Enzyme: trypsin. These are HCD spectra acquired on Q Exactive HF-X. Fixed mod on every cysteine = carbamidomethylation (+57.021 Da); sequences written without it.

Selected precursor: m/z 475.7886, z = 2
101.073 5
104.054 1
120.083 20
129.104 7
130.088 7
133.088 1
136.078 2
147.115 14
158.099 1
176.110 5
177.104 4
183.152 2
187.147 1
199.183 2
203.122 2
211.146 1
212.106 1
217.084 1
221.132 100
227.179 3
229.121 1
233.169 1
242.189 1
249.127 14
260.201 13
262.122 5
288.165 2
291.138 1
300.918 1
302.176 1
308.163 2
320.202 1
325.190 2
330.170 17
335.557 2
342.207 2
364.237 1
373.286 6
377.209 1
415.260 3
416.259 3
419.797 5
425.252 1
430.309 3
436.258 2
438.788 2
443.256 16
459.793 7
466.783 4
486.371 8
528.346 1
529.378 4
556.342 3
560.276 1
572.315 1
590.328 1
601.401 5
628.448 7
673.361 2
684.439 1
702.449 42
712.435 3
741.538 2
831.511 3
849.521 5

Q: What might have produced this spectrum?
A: TFTDILIK 99%

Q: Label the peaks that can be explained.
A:
m/z 147.115: y(1)
m/z 260.201: y(2)
m/z 373.286: y(3)
m/z 486.371: y(4)
m/z 601.401: y(5)
m/z 702.449: y(6)
m/z 849.521: y(7)
m/z 249.127: b(2)
m/z 129.104: y(1)-H2O
m/z 130.088: y(1)-NH3
m/z 242.189: y(2)-H2O
m/z 684.439: y(6)-H2O
m/z 831.511: y(7)-H2O
m/z 416.259: y(7)-H2O^2+
m/z 560.276: b(5)-H2O
m/z 673.361: b(6)-H2O
m/z 221.132: a(2)
m/z 466.783: prec-H2O^2+
m/z 199.183: int IL-CO
m/z 217.084: int TD
m/z 227.179: int IL
m/z 229.121: int DI
m/z 330.170: int TDI
m/z 342.207: int DIL
m/z 443.256: int TDIL
m/z 120.083: immonium F

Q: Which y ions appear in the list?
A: y1, y2, y3, y4, y5, y6 and y7.